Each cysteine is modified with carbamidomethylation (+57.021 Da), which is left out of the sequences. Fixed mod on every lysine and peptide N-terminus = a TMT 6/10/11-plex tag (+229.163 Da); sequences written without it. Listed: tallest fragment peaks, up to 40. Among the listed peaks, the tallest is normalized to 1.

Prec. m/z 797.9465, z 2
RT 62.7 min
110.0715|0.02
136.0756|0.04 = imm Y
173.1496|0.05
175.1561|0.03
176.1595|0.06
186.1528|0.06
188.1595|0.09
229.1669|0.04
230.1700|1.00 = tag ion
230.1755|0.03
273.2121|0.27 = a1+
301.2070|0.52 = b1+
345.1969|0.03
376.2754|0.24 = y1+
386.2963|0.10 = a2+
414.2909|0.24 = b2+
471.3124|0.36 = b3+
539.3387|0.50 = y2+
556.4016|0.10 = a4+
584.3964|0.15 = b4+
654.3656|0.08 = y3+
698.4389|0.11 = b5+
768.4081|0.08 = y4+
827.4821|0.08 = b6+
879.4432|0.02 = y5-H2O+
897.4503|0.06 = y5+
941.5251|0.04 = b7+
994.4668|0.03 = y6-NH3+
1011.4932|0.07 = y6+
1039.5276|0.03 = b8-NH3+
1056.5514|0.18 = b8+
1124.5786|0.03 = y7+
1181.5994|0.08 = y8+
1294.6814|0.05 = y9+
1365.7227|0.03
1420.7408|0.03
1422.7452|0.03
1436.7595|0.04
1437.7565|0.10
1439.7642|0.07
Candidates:
1) ALGLNENDYK [secure]
Chemical formula: C65[13C]8H117N15[15N]2O22; Mass error: +1.0 ppm; Cleavages seen: 9 of 9; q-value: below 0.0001; From protein: Unconventional myosin-VI (MYO6, Q9UM54); Location: 741-750; Species: Homo sapiens

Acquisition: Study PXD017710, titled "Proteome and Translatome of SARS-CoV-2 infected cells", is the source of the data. Material from Homo sapiens was analysed. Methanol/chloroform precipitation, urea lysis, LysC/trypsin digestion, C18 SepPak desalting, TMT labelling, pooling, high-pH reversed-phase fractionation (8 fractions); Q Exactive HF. Recorded for this sample: run type: fraction series; material: cells; fraction: 3. Digest: trypsin. Tandem mass spectra were obtained on Q Exactive HF by means of HCD fragmentation.